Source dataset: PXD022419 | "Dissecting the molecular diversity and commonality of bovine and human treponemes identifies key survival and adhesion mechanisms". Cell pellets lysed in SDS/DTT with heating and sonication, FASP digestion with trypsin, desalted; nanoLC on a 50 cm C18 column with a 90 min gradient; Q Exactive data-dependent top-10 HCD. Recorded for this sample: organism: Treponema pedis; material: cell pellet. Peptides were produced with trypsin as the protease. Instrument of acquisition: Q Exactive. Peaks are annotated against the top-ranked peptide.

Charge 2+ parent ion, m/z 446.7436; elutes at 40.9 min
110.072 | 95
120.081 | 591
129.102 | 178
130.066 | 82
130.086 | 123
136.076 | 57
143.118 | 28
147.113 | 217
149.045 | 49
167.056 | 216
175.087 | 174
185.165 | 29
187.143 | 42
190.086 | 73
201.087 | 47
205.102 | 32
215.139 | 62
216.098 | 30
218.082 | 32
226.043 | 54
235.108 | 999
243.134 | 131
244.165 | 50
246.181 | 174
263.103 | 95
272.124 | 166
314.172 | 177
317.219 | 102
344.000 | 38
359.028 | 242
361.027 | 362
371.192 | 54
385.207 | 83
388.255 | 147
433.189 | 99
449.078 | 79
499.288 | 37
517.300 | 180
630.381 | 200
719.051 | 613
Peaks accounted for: 235.108 (a2); 120.081 (immonium F); 147.113 (y1); 630.381 (y6); 517.300 (y5); 129.102 (y1-H2O); 314.172 (int(IEA)); 246.181 (y2); 272.124 (int(EAA)); 388.255 (y4); 243.134 (int(IE)); 130.086 (y1-NH3); 317.219 (y3); 263.103 (b2); 385.207 (int(IEAA)); 215.139 (int(IE-CO)); 371.192 (int(EAAV)); 201.087 (int(EA)); 499.288 (y5-H2O)
Best candidate: DFIEAAVK
Confidence: 0.99
Chemical formula: C41H65N9O13
Share of listed intensity explained: 60%
Bonds covered: 6 of 7
Protein match: CTP synthase (pyrG, S5ZJN6)
Location: 537-544
Order not shown by the fragments: D1-F2